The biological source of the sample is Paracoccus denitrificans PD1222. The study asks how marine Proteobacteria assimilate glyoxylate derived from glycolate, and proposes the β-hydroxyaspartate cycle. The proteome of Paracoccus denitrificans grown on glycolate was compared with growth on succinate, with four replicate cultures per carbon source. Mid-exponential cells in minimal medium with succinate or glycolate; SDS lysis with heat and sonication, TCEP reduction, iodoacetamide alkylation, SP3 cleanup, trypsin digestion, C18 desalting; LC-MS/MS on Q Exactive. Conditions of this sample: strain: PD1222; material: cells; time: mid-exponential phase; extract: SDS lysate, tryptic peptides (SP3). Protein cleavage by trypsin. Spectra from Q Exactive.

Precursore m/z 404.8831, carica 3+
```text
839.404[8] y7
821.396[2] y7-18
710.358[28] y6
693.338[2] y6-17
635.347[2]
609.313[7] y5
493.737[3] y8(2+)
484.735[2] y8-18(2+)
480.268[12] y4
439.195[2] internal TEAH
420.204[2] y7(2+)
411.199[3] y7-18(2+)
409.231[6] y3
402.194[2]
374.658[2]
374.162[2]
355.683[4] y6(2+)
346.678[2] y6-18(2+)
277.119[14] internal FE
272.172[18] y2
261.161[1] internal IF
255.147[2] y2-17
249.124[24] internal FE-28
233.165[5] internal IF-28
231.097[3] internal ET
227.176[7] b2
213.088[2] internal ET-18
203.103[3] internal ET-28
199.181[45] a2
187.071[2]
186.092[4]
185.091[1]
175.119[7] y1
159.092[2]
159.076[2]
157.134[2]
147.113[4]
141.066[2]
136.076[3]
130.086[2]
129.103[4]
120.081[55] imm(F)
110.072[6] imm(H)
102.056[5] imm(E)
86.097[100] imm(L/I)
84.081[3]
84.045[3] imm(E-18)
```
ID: LIFETEAHPR (confidence 0.99)
Monoisotopic mass: 1211.6299 Da | Precursor error: -2.0 ppm | Matched intensity: 91% | Bonds covered: 8 of 9 | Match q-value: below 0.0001 | Source protein: SRPBCC family protein (Pden_1810, A1B313) | Position in protein: 105-114 | Taxon: Paracoccus denitrificans | Order taken from the database: none